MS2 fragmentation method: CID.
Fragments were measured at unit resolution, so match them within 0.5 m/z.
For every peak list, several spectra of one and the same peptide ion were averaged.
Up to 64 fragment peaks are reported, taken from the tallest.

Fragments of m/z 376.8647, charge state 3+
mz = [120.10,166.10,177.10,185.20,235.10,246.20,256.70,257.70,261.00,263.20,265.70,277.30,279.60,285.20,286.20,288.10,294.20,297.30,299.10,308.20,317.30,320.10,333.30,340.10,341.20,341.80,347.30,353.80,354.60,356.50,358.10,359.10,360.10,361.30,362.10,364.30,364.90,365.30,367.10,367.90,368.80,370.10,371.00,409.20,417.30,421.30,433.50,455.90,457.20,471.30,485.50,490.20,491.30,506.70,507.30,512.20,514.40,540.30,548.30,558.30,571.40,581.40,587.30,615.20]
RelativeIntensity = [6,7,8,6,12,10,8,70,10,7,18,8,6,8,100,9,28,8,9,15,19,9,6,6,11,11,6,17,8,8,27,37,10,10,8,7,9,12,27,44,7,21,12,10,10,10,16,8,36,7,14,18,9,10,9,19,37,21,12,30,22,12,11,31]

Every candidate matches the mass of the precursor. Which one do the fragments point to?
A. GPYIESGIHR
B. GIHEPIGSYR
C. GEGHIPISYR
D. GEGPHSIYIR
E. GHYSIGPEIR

E = GHYSIGPEIR.

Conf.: 99%
Fragment ions:
ion	m/z
y2	288.10
y3	417.30
y4	514.40
y4++	257.70
y5	571.40
y5++	286.20
b5	558.30
b5++	279.60
b6	615.20
b6++	308.20
b8++	421.30
b2-H2O	177.10
b3-H2O	340.10
b3 or y9+++	358.10